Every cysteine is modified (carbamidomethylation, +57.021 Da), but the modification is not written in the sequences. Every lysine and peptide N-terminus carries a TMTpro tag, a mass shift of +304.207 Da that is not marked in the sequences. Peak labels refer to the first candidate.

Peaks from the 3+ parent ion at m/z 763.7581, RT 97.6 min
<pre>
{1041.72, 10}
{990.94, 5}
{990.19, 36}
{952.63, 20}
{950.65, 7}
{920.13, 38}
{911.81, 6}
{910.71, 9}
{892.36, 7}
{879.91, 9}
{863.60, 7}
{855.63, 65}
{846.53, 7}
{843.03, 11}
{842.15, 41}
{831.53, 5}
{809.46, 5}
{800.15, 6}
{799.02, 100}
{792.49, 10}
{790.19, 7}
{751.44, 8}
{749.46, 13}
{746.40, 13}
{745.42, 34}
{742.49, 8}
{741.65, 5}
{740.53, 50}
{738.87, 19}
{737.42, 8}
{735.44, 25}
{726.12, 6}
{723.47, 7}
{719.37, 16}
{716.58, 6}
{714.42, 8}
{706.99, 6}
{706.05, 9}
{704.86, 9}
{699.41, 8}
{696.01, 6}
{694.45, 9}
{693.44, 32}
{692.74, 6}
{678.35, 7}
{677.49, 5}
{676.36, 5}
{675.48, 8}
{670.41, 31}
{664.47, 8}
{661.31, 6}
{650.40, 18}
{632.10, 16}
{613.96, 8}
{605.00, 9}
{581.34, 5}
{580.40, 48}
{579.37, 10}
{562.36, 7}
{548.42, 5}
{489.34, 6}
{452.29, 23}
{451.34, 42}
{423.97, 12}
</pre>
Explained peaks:
451.34 y1 +K
580.40 y2 +E
693.44 y3 +L
792.49 y4 +V
950.65 y6 +SA
613.96 b10 2+
670.41 b11 2+ +I
749.46 b13 2+ +SA
799.02 b14 2+ +V
855.63 b15 2+ +L
920.13 b16 2+ +E
562.36 y2-H2O
675.48 y3-H2O
489.34 b2-H2O
605.00 b10-H2O 2+
704.86 b12-H2O 2+
740.53 b13-H2O 2+
737.42 a6
581.34 y2 iso1
694.45 y3 iso1
Proposed peptide: DSGSGGFNSLISAVLEK
Probability correct: 99%
Modified residues: only the fixed ones; Elemental formula: C88[13C]14H167N21[15N]4O33; Theoretical neutral mass: 2288.2509 Da; Matched intensity: 50%; Cleavages seen: 6 of 16; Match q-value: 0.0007; Observed mass: 2288.252 Da

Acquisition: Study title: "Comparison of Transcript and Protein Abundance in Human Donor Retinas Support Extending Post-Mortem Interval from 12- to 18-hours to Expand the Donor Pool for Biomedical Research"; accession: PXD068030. Species of origin: Homo sapiens. Experimental condition: material: retina (macular punch inferior to fovea); mixed in multiplex: post-mortem interval 12 h and 18 h, 7 donors; fraction: high pH fraction 32% acetonitrile. Digestion protease: trypsin. MS/MS on Orbitrap Eclipse, fragmentation by CID. Fragment masses are of low resolution, good to about 0.5 m/z.